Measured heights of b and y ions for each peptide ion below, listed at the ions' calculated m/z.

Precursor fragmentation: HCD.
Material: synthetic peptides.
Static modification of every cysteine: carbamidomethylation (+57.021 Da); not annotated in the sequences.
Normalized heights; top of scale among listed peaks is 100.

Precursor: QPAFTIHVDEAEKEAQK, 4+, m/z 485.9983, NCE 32
147.1128[37] [y1]
226.1186[6] [b2]
275.1714[5] [y2]
302.1767[9] [y5++]
346.2085[20] [y3]
366.6980[5] [y6++]
402.2165[19] [y7++]
428.5457[62] [y11+++]
466.2404[18] [y12+++]
466.7378[13] [y8++]
475.2511[37] [y4]
499.9230[29] [y13+++]
524.2513[21] [y9++]
548.9458[26] [y14+++]
556.2739[5] [b15+++]
569.7800[3] [b10++]
572.6248[15] [y15+++]
573.7855[46] [y10++]
598.9601[5] [b16+++]
603.3461[27] [y5]
604.9757[5] [y16+++]
642.3149[100] [y11++]
698.8570[24] [y12++]
732.3887[14] [y6]
749.3808[30] [y13++]
803.4258[11] [y7]
822.9150[8] [y14++]
858.4336[6] [y15++]
932.4683[7] [y8]
1047.4952[20] [y9]
1146.5637[10] [y10]

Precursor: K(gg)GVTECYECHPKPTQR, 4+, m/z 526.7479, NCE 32
175.1190[8] [y1]
251.1426[7] [y4++]
300.1666[13] [b2]
315.1663[4] [b5++]
363.7165[11] [y6++]
399.2350[33] [b3]
404.2252[2] [y3]
432.2459[15] [y7++]
439.2119[2] [y10+++]
492.5555[9] [y11+++]
500.2827[18] [b4]
501.2780[42] [y4]
512.2613[32] [y8++]
576.7826[46] [y9++]
629.3253[25] [b5]
658.3142[100] [y10++]
726.4257[71] [y6]
738.3295[57] [y11++]
789.3560[9] [b6]
802.8508[14] [y12++]
853.3747[6] [y13++]
863.4846[6] [y7]
1023.5153[3] [y8]
1152.5579[2] [y9]

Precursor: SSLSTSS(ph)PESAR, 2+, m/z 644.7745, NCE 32
175.0713[22] [b2]
175.1190[23] [y1]
246.1561[10] [y2]
288.1554[15] [b3]
333.1881[22] [y3]
375.1874[17] [b4]
557.7424[4] [y10++]
559.2834[100] [y5]
563.2672[5] [b6]
726.2818[15] [y6]
813.3138[30] [y7]
914.3615[40] [y8]
1001.3936[70] [y9]
1114.4777[8] [y10]

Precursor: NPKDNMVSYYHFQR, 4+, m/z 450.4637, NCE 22
175.1190[2] [y1]
350.6578[4] [b6++]
367.1822[3] [y8+++]
375.6877[8] [y5++]
450.2459[56] [y3]
457.2194[8] [y6++]
500.7354[100] [y7++]
550.2696[39] [y8++]
562.2682[22] [y13+++]
569.2678[11] [b5]
587.3049[6] [y4]
700.3083[21] [b6]
750.3682[5] [y5]

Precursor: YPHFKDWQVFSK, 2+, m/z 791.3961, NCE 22
234.1448[4] [y2]
381.2133[4] [y3]
398.1823[4] [b3]
661.3380[100] [y10++]
709.8644[6] [y11++]
788.3726[2] [b6]
794.4196[4] [y6]
909.4465[2] [y7]
1037.5415[4] [y8]
1184.6099[4] [y9]
1321.6688[2] [y10]

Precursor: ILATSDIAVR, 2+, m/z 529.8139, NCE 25
175.1190[2] [y1]
227.1754[45] [b2]
298.2125[9] [b3]
345.2245[3] [y3]
399.2602[3] [b4]
416.7298[2] [y8++]
458.3085[4] [y4]
473.2718[3] [y9++]
573.3355[5] [y5]
660.3675[14] [y6]
761.4152[26] [y7]
832.4523[100] [y8]
945.5364[11] [y9]

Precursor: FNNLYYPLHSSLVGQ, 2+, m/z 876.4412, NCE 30
147.0764[35] [y1]
204.0979[63] [y2]
262.1186[100] [b2]
303.1663[15] [y3]
376.1616[96] [b3]
416.2504[2] [y4]
489.2456[31] [b4]
652.3090[13] [b5]
668.8196[2] [b11++]
727.3734[27] [y7]
815.3723[8] [b6]
840.4574[4] [y8]
937.5101[71] [y9]
1025.5090[2] [b8]
1100.5735[54] [y10]
1162.5680[4] [b9]
1249.6000[3] [b10]
1263.6368[42] [y11]
1336.6321[5] [b11]
1376.7208[9] [y12]
1449.7162[12] [b12]
1490.7638[5] [y13]
1548.7845[8] [b13]
1605.8060[3] [b14]

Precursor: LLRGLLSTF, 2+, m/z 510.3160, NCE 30
166.0863[100] [y1]
227.1754[6] [b2]
267.1339[61] [y2]
354.1660[7] [y3]
383.2765[5] [b3]
397.2320[3] [y7++]
553.3820[24] [b5]
666.4661[85] [b6]
753.4981[67] [b7]
793.4567[8] [y7]
854.5458[66] [b8]

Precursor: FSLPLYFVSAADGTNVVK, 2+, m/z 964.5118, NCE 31
147.1128[6] [y1]
235.1077[11] [b2]
246.1812[7] [y2]
445.2445[6] [b4]
459.2926[5] [y4]
617.3617[26] [y6]
732.3887[16] [y7]
790.9196[42] [y15++]
803.4258[35] [y8]
847.4616[14] [y16++]
868.4603[6] [b7]
874.4629[27] [y9]
961.4949[100] [y10]
1060.5634[64] [y11]
1207.6317[74] [y12]
1370.6951[44] [y13]
1580.8319[23] [y15]

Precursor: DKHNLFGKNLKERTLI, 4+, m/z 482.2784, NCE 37
132.1019[71] [y1]
244.1292[28] [b2]
248.1192[27] [b4++]
304.6612[17] [b5++]
381.1881[28] [b3]
493.8033[13] [y8++]
495.2310[49] [b4]
502.3347[27] [y4]
557.8508[21] [y9++]
561.6616[29] [y14+++]
586.3615[100] [y10++]
604.3599[13] [y15+++]
608.3151[23] [b5]
631.3774[90] [y5]
659.8957[67] [y11++]
716.4377[12] [y12++]
759.4723[80] [y6]
773.4592[9] [y13++]
872.5564[43] [y7]
986.5993[42] [y8]

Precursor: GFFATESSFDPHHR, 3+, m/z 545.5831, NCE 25
175.1190[6] [y1]
205.0972[28] [b2]
273.6484[23] [y4++]
312.1779[6] [y2]
331.1619[1] [y5++]
352.1656[24] [b3]
404.6961[2] [y6++]
423.2027[6] [b4]
448.2121[5] [y7++]
491.7281[18] [y8++]
524.2504[2] [b5]
546.2896[32] [y4]
556.2494[22] [y9++]
606.7733[83] [y10++]
642.2918[91] [y11++]
661.3165[4] [y5]
715.8260[100] [y12++]
808.3849[3] [y6]
895.4169[3] [y7]
982.4490[5] [y8]